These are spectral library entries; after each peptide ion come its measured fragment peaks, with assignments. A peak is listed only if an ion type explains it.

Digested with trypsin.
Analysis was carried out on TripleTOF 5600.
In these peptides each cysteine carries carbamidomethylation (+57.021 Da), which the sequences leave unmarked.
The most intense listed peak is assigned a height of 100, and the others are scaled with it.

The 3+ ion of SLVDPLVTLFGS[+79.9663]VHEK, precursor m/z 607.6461
- 173.13:100 "a2"
- 999.52:53 "y9-H3PO4"
- 1620.80:48 "y14"
- 785.39:42 "y7-H3PO4"
- 638.33:41 "y6-H3PO4"
- 201.12:39 "b2"
- 1522.83:36 "y14-H3PO4"
- 326.17:30 "int. DPL"
- 590.28:29 "y10-NH3(2+)"
- 413.22:25 "y3"
- 883.37:24 "y7"
- 310.21:24 "int. PLV"
- 1098.59:23 "y10-H3PO4"
- 1406.70:21 "y12"
- 1097.50:19 "y9"
- 425.24:18 "int. LVDP"
- 898.47:17 "y8-H3PO4"
- 625.36:12 "b6"
- 736.31:11 "y6"
- 512.28:10 "y4"
- 300.20:10 "b3"
- 258.15:9 "y2-H2O"
- 312.16:9 "int. VDP"
- 996.45:8 "y8"
Estimated probability: 99%

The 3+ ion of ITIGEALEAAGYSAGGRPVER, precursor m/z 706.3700
- 1419.70:100 "y14"
- 215.14:97 "b2"
- 187.15:88 "a2"
- 1290.68:84 "y13"
- 895.44:79 "y18(2+)"
- 258.11:62 "int. GEA"
- 300.15:52 "int. IGE"
- 802.40:48 "y16(2+)"
- 197.13:43 "b2-H2O"
- 500.28:43 "y4"
- 310.21:38 "b3-H2O"
- 567.31:30 "b6-H2O"
- 951.98:30 "y19(2+)"
- 766.90:29 "y15(2+)"
- 314.17:28 "int. EAL"
- 1219.62:28 "y12"
- 385.24:28 "b4"
- 483.26:28 "y4-NH3"
- 175.12:26 "y1"
Estimated probability: 99%

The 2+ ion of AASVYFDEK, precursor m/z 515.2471
- 887.42:100 "y7"
- 701.31:83 "y5"
- 538.25:28 "y4"
- 276.16:26 "y2"
- 258.14:24 "y2-H2O"
- 800.38:22 "y6"
- 115.09:21 "a2"
- 391.18:17 "y3"
- 426.16:16 "int. YFD"
- 136.07:16 "Imm-Y"
- 143.08:15 "b2"
- 506.25:14 "prec-H2O(2+)"
- 212.10:13 "b3-H2O"
- 311.17:8 "b4-H2O"
- 444.22:8 "y7(2+)"
- 435.21:7 "y7-H2O(2+)"
- 120.08:6 "Imm-F"
- 130.09:6 "y1-NH3"
- 311.14:5 "int. YF"
- 230.11:5 "b3"
- 958.47:5 "y8"
Estimated probability: 99%

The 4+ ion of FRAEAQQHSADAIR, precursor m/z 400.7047
- 287.15:100 "b2-NH3"
- 120.08:76 "Imm-F"
- 110.07:74 "Imm-H"
- 359.24:57 "y3"
- 304.18:51 "b2"
- 632.34:47 "y6"
- 504.26:44 "b4"
- 476.27:37 "a4"
- 175.12:31 "y1"
- 288.20:26 "y2"
- 375.21:18 "b3"
- 347.22:17 "a3"
- 274.11:15 "int. SAD"
- 545.31:14 "y5"
- 159.08:12 "int. SA"
- 112.09:11 "Imm-R-NH3"
- 474.27:10 "y4"
- 575.29:10 "b5"
- 102.05:9 "Imm-E"
- 228.15:8 "int. RA"
- 101.07:8 "Imm-Q"
Estimated probability: 99%